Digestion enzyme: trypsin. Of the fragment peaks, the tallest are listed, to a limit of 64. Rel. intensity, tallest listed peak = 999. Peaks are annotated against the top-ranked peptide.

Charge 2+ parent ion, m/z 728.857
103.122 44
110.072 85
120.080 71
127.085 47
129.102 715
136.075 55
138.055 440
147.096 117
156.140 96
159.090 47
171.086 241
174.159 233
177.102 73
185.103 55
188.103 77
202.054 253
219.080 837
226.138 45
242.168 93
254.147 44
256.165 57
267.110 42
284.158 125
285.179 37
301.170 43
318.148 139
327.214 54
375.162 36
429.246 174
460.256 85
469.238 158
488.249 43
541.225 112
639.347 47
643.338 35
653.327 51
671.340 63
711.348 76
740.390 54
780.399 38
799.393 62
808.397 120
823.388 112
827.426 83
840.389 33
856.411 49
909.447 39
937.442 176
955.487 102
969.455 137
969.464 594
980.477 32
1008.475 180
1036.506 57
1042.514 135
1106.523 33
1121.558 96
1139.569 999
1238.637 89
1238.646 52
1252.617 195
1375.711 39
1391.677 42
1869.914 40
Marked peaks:
y4 469.238
y6 +GI 639.347
y7 +T 740.390
y8 +S 827.426
y10 +GA 955.487
y11 +S 1042.514
y12 +P 1139.569
y13 +V 1238.637
b2 +AM[Oxidation] 219.080
b3 +V 318.148
y12-H2O 1121.558
b8-CH4SO 653.327
int. VPS 284.158
imm H 110.072
Peptide call: AM[Oxidation]VPSGASTGIHEAL
Reliability: 0.99
Competing matches: nothing close
Chemical formula: C61H101N17O22S
Observed mass: 1455.699 Da
Termini: one end was not made by the enzyme